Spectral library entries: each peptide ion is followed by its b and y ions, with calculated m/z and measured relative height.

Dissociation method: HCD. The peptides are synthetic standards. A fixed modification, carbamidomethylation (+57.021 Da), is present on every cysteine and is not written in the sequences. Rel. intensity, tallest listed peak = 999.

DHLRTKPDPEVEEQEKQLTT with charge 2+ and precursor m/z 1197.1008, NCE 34
221.113 Th, 10 (y2)
253.093 Th, 90 (b2)
366.177 Th, 40 (b3)
462.256 Th, 20 (y4)
522.278 Th, 60 (b4)
590.351 Th, 110 (y5)
623.326 Th, 50 (b5)
644.836 Th, 20 (b11++)
709.357 Th, 30 (b12++)
719.393 Th, 40 (y6)
751.421 Th, 200 (b6)
773.878 Th, 50 (b13++)
837.908 Th, 80 (b14++)
847.452 Th, 20 (y7)
848.474 Th, 230 (b7)
902.429 Th, 150 (b15++)
963.501 Th, 999 (b8)
966.477 Th, 190 (b16++)
976.495 Th, 20 (y8)
1014.516 Th, 20 (y17++)
1030.506 Th, 250 (b17++)
1071.058 Th, 20 (y18++)
1087.048 Th, 210 (b18++)
1137.572 Th, 110 (b19++)
1139.587 Th, 70 (y19++)
1189.596 Th, 90 (b10)
1288.664 Th, 30 (b11)
1417.707 Th, 30 (b12)
1430.701 Th, 90 (y12)
1546.750 Th, 20 (b13)

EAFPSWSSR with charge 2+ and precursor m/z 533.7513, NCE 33
175.119 Th, 30 (y1)
201.087 Th, 300 (b2)
262.151 Th, 20 (y2)
348.155 Th, 20 (b3)
349.183 Th, 110 (y3)
360.177 Th, 619 (y6++)
433.711 Th, 110 (y7++)
535.262 Th, 180 (y4)
622.294 Th, 310 (y5)
719.347 Th, 999 (y6)
866.416 Th, 90 (y7)
937.453 Th, 10 (y8)

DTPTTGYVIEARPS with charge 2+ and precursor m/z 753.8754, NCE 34
106.050 Th, 20 (y1)
203.103 Th, 290 (y2)
217.082 Th, 150 (b2)
359.204 Th, 130 (y3)
415.182 Th, 40 (b4)
430.241 Th, 609 (y4)
559.283 Th, 519 (y5)
645.838 Th, 190 (y12++)
672.367 Th, 859 (y6)
736.315 Th, 30 (b7)
771.436 Th, 839 (y7)
934.499 Th, 400 (y8)
991.521 Th, 999 (y9)
1092.568 Th, 879 (y10)
1193.616 Th, 370 (y11)
1290.669 Th, 190 (y12)
1304.648 Th, 20 (b12)

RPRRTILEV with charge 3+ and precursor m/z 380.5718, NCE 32
118.086 Th, 999 (y1)
247.129 Th, 49 (y2)
254.161 Th, 147 (b2)
283.685 Th, 147 (b4++)
334.209 Th, 213 (b5++)
390.751 Th, 475 (b6++)
410.262 Th, 66 (b3)
447.293 Th, 508 (b7++)
492.303 Th, 147 (y8++)
511.815 Th, 573 (b8++)

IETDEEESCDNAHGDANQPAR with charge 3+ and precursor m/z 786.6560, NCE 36
175.119 Th, 200 (y1)
243.134 Th, 549 (b2)
246.156 Th, 40 (y2)
343.209 Th, 430 (y3)
459.209 Th, 40 (b4)
471.267 Th, 100 (y4)
483.231 Th, 250 (y9++)
518.750 Th, 30 (y10++)
575.771 Th, 110 (y11++)
585.310 Th, 110 (y5)
633.284 Th, 60 (y12++)
656.347 Th, 619 (y6)
713.300 Th, 110 (y13++)
756.816 Th, 260 (y14++)
771.374 Th, 160 (y7)
821.337 Th, 120 (y15++)
828.396 Th, 999 (y8)
885.858 Th, 80 (y16++)
933.368 Th, 30 (b8)
950.380 Th, 90 (y17++)
965.455 Th, 629 (y9)
1007.893 Th, 60 (y18++)
1008.380 Th, 40 (b18++)
1036.492 Th, 240 (y10)
1058.417 Th, 100 (y19++)
1150.535 Th, 180 (y11)
1265.562 Th, 110 (y12)
1425.592 Th, 90 (y13)
1512.624 Th, 80 (y14)
1641.667 Th, 30 (y15)

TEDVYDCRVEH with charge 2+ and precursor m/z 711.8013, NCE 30
156.077 Th, 589 (y1)
231.098 Th, 400 (b2)
285.119 Th, 90 (y2)
346.124 Th, 999 (b3)
445.193 Th, 200 (b4)
489.709 Th, 80 (y7++)
539.243 Th, 310 (y8++)
540.289 Th, 50 (y4)
596.756 Th, 330 (y9++)
661.278 Th, 90 (y10++)
700.320 Th, 430 (y5)
815.346 Th, 420 (y6)
978.410 Th, 849 (y7)
1039.415 Th, 90 (b8)
1077.478 Th, 200 (y8)
1138.483 Th, 80 (b9)
1192.505 Th, 430 (y9)
1267.526 Th, 410 (b10)

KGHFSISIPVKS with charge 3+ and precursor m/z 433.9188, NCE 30
106.050 Th, 40 (y1)
215.637 Th, 270 (y4++)
234.145 Th, 689 (y2)
235.629 Th, 20 (b4++)
272.179 Th, 10 (y5++)
279.145 Th, 130 (b5++)
323.183 Th, 120 (b3)
333.213 Th, 80 (y3)
335.687 Th, 70 (b6++)
379.203 Th, 210 (b7++)
430.266 Th, 999 (y4)
435.745 Th, 140 (b8++)
470.251 Th, 60 (b4)
484.272 Th, 30 (b9++)
543.350 Th, 80 (y5)
557.283 Th, 190 (b5)
630.382 Th, 130 (y6)
670.367 Th, 80 (b6)
743.466 Th, 20 (y7)
757.399 Th, 280 (b7)
830.498 Th, 10 (y8)
870.483 Th, 110 (b8)

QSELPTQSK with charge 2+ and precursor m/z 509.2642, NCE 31
147.113 Th, 120 (y1)
216.098 Th, 60 (b2)
234.145 Th, 110 (y2)
280.656 Th, 100 (y5++)
337.198 Th, 20 (y6++)
345.140 Th, 50 (b3)
362.203 Th, 60 (y3)
445.235 Th, 20 (y8++)
463.251 Th, 90 (y4)
560.304 Th, 999 (y5)
673.388 Th, 130 (y6)
802.430 Th, 110 (y7)
889.463 Th, 80 (y8)

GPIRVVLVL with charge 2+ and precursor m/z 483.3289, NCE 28
132.102 Th, 210 (y1)
231.170 Th, 260 (y2)
311.705 Th, 60 (b6++)
344.254 Th, 10 (y3)
368.247 Th, 140 (b7++)
417.782 Th, 30 (b8++)
424.267 Th, 30 (b4)
523.335 Th, 40 (b5)
622.404 Th, 240 (b6)
698.492 Th, 20 (y6)
735.488 Th, 999 (b7)
811.576 Th, 20 (y7)
834.556 Th, 440 (b8)

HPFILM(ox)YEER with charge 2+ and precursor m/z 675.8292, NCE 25
175.119 Th, 40 (y1)
235.119 Th, 559 (b2)
304.162 Th, 120 (y2)
382.187 Th, 30 (b3)
433.204 Th, 10 (y3)
495.271 Th, 20 (b4)
558.773 Th, 10 (y8++)
596.267 Th, 30 (y4)
607.300 Th, 999 (y9++)
743.303 Th, 40 (y5)
856.387 Th, 80 (y6)
969.471 Th, 90 (y7)
1047.497 Th, 40 (b8)
1116.539 Th, 360 (y8)
1176.539 Th, 10 (b9)
1213.592 Th, 210 (y9)

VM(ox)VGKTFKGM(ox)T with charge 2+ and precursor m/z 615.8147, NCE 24
247.111 Th, 999 (b2)
346.180 Th, 333 (b3)
492.763 Th, 333 (y9++)
556.286 Th, 666 (b10++)
566.280 Th, 666 (y10++)
700.333 Th, 333 (y6)
885.450 Th, 500 (y8)
907.507 Th, 166 (b8)
984.518 Th, 833 (y9)

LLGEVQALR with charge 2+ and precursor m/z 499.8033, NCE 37
175.119 Th, 90 (y1)
227.175 Th, 90 (b2)
284.197 Th, 30 (b3)
288.203 Th, 20 (y2)
359.240 Th, 50 (y3)
487.299 Th, 110 (y4)
586.367 Th, 220 (y5)
715.410 Th, 70 (y6)
772.431 Th, 999 (y7)
885.515 Th, 180 (y8)

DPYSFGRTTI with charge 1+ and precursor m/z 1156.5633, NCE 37
213.087 Th, 40 (b2)
376.150 Th, 30 (b3)
463.182 Th, 40 (b4)
547.320 Th, 20 (y5)
694.388 Th, 20 (y6)
781.420 Th, 80 (y7)
823.373 Th, 20 (b7)
944.484 Th, 20 (y8)
1025.469 Th, 20 (b9)
1041.536 Th, 999 (y9)

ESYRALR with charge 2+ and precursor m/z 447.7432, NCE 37
175.119 Th, 999 (y1)
217.082 Th, 80 (b2)
258.174 Th, 50 (y4++)
288.203 Th, 220 (y2)
304.145 Th, 30 (b5++)
339.706 Th, 130 (y5++)
359.240 Th, 739 (y3)
383.222 Th, 539 (y6++)
515.341 Th, 10 (y4)
536.246 Th, 200 (b4)
607.283 Th, 160 (b5)
720.367 Th, 150 (b6)